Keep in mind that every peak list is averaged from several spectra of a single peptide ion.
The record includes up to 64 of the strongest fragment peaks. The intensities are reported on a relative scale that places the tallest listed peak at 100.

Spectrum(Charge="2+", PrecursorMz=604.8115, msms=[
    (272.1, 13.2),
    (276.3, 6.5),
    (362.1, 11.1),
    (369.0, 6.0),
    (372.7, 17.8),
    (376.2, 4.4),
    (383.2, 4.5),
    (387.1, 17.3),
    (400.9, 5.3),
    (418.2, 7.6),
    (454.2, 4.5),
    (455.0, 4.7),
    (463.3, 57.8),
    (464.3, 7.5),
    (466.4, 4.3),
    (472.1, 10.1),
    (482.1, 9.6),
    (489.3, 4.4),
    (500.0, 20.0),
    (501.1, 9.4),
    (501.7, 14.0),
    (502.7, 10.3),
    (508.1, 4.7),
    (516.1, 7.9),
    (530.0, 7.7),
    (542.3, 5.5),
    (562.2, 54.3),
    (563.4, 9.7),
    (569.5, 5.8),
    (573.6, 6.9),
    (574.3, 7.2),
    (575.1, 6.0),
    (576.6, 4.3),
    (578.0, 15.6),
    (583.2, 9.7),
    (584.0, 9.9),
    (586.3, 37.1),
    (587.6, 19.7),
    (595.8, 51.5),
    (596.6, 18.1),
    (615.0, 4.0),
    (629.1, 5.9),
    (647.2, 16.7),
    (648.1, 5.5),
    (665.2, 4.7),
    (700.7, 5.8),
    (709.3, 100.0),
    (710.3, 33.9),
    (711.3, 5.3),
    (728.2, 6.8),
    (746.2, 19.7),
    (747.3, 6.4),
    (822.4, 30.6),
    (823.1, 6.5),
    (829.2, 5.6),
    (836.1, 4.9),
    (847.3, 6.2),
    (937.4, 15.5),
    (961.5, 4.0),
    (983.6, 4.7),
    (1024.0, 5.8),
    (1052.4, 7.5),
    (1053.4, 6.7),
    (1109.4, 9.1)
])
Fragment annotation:
- 362.1: y3
- 463.3: y4
- 562.2: y5
- 709.3: y6
- 822.4: y7
- 937.4: y8
- 1052.4: y9
- 1109.4: y10
- 272.1: b3
- 387.1: b4
- 500.0: b5
- 647.2: b6
- 746.2: b7
- 847.3: b8
- 961.5: b9
- 369.0: b4-H2O
- 482.1: b5-H2O
- 728.2: b7-H2O
- 472.1: a5
- 595.8: p-H2O++
- 464.3: y4 isotope
- 648.1: b6 isotope
- 710.3: y6 isotope
- 747.3: b7 isotope
Leading candidate: VGDDLFVTNTK (very high)
Molecular formula: C53H85N13O19 | Source protein: Enolase (eno, P0A6P9) | Residues: 315-325 | Organism: Escherichia coli | Residues the ladder does not order: T10-K11

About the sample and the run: Source species: Escherichia coli. The technique used to fragment the peptides was CID. The fragment scans are low resolution (about ±0.5 m/z).